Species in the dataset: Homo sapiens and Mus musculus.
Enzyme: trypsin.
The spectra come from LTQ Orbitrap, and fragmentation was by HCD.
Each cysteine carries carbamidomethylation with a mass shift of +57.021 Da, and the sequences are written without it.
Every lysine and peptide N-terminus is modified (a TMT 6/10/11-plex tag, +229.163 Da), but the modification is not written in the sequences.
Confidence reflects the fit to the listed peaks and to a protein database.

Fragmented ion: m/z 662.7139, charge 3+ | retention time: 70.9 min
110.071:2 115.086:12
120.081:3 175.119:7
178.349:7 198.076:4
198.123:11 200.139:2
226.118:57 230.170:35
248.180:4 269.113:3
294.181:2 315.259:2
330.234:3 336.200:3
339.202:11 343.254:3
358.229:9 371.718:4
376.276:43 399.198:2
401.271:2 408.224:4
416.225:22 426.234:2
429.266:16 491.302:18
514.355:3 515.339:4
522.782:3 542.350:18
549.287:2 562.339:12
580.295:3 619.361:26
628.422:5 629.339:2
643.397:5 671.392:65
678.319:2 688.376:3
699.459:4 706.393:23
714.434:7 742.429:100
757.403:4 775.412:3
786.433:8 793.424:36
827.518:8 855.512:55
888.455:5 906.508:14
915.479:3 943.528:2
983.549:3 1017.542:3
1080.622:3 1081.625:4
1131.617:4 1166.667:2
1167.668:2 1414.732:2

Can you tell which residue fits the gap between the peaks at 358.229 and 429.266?
The match is alanine (A): gap 71.037, residue mass 71.037.

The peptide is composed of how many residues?
The peptide has 15 residues.

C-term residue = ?
Lysine, symbol K.

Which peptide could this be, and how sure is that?
QALEALPQLSSGADK (confident)

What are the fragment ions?
742.429 -> b5+, 671.392 -> b4+, 226.118 -> internal-PQ, 855.512 -> b6+, 376.276 -> y1+, 793.424 -> y6+, 230.170 -> whole tag, 619.361 -> y4+, 706.393 -> y5+, 542.350 -> b3+, 491.302 -> y2+, 429.266 -> b2+, 906.508 -> y7+, 562.339 -> y3+, 198.123 -> internal-PQ-CO, 339.202 -> internal-LPQ, 358.229 -> b1+, 827.518 -> a6+, 714.434 -> a5+, 643.397 -> a4+, 1131.617 -> y9+, 1081.625 -> b8+ isotope, 1080.622 -> b8+, 1017.542 -> y8-NH3+, 775.412 -> y6-H2O+, 688.376 -> y5-H2O+, 330.234 -> a1+, 514.355 -> a3+, 401.271 -> a2+, 426.234 -> internal-PQLS